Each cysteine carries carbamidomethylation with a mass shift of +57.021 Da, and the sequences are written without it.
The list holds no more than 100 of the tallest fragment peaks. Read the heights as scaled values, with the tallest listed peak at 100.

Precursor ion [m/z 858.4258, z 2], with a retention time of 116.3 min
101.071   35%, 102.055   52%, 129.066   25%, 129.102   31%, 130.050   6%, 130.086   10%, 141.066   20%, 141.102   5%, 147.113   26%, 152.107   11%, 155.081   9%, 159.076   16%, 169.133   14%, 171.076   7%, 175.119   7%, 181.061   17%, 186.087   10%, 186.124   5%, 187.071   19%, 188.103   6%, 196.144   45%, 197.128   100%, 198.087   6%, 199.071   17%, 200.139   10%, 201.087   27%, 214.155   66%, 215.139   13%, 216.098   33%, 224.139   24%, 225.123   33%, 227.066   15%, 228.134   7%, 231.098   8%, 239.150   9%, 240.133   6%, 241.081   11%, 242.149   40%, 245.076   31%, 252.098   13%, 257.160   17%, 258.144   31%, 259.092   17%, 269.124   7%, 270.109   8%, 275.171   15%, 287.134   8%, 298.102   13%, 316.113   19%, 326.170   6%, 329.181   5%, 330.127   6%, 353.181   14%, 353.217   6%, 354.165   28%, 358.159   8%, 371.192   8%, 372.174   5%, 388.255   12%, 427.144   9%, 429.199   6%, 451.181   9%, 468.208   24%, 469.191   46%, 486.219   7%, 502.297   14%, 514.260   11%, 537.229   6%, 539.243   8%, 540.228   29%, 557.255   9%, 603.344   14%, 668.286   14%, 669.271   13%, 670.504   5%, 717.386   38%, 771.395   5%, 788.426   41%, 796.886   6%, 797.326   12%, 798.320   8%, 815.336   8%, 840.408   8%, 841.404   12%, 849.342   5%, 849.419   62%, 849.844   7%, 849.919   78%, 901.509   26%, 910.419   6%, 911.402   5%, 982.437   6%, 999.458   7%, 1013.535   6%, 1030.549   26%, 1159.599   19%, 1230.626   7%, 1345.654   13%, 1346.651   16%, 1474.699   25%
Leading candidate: QLEDAEELANTNLQK
How sure: very strong
PTMs: none
Formula: C71H118N20O29
Matched intensity: 75%
Observed mass: 1714.837 Da
Residues the ladder does not order: Q1-L2
Fragment matches:
101.071 a1
102.055 imm E
129.102 y1-H2O
130.086 y1-NH3
147.113 y1
159.076 internal DA-CO
186.087 internal AN
187.071 internal DA
188.103 internal NT-CO
198.087 internal NT-H2O
200.139 internal NL-CO
201.087 internal AE
214.155 a2
216.098 internal NT
224.139 b2-H2O
225.123 b2-NH3
227.066 internal ED-H2O
228.134 internal NL
231.098 internal EE-CO
241.081 internal EE-H2O
242.149 b2
245.076 internal ED
257.160 y2-H2O
258.144 y2-NH3
259.092 internal EE
269.124 internal ANT-H2O
275.171 y2
287.134 internal ANT
298.102 internal EDA-H2O
316.113 internal EDA
329.181 internal TNL
330.127 internal AEE
353.181 b3-H2O
354.165 b3-NH3
358.159 internal LED
371.192 b3
372.174 internal EEL
388.255 y3
429.199 internal LEDA
468.208 b4-H2O
469.191 b4-NH3
486.219 b4
502.297 y4
539.243 b5-H2O
540.228 b5-NH3
557.255 b5
603.344 y5
668.286 b6-H2O
669.271 b6-NH3
717.386 y6
771.395 y7-NH3
788.426 y7
797.326 b7-H2O
798.320 b7-NH3
815.336 b7
849.419 precursor-H2O^2
849.919 precursor-NH3^2
901.509 y8
910.419 b8-H2O
911.402 b8-NH3
982.437 b9-NH3
999.458 b9
1030.549 y9
1159.599 y10
1230.626 y11
1345.654 y12
1346.651 y12 M+1
1474.699 y13

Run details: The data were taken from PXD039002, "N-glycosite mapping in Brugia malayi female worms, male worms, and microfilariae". Biological source: Brugia malayi. Sample details: material: whole worms; time: adult male; treatment: PNGase F deglycosylation in 18O water; extract: total tryptic peptides (no enrichment). Proteins were proteolysed with trypsin. MS used: Q Exactive.